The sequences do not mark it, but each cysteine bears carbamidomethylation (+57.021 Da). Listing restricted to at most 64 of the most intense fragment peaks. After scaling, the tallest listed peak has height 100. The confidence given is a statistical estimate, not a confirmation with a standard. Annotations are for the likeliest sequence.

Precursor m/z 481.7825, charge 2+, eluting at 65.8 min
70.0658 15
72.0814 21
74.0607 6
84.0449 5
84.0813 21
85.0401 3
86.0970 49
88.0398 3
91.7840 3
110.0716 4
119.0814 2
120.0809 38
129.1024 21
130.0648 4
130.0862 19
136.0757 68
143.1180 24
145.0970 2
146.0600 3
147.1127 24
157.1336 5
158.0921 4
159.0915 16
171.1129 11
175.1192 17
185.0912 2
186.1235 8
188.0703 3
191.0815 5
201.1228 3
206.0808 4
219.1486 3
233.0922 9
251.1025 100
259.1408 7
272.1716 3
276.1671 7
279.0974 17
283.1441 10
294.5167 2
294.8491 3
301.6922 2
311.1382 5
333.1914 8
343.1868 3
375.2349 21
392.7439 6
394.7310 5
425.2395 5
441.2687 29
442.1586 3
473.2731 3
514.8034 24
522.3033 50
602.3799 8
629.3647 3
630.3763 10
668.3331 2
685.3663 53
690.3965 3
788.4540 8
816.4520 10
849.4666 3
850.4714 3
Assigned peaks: 147.1127 [y1]; 333.1914 [y2]; 849.4666 [y7]; 425.2395 [y7²⁺]; 171.1129 [b2]; 630.3763 [b6]; 816.4520 [b7]; 129.1024 [y1-H2O]; 130.0862 [y1-NH3]; 143.1180 [a2]; 602.3799 [a6]; 788.4540 [a7]; 473.2731 [p-NH3²⁺]; 72.0814 [imm V]; 84.0813 [imm K-NH3]; 86.0970 [imm L/I]; 120.0809 [imm F]; 159.0915 [imm W]; 850.4714 [y7 iso1]
Ranked matches: {"LGFRGVWK": "85%"}
Elemental formula: C47H71N13O9
Calculated monoisotopic mass: 961.5498 Da
Precursor error: +0.7 ppm
Cleavages seen: 4 of 7
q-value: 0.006
Protein match: Solute carrier family 25 member 3 (Slc25a3, Q8VEM8)
Location: 301-308
Taxon: Mus musculus
Probably co-isolated: DYYFVTR/2 at m/z 482.23, with 175.1192 [y1]; 276.1671 [y2]; 279.0974 [b2]; 375.2349 [y3]; 442.1586 [b3]; 522.3033 [y4]; 685.3663 [y5]

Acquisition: Sample origin: Mus musculus. Experimental condition: material: retina; genotype: Pde6b rd10 homozygous; health: retinitis pigmentosa model; time: postnatal day 38; setting: dark rearing to postnatal day 28, then cyclic light rearing for 9 days; sex: male. Peptides were generated by digestion with trypsin. Spectra were acquired by HCD fragmentation; the instrument was Q Exactive.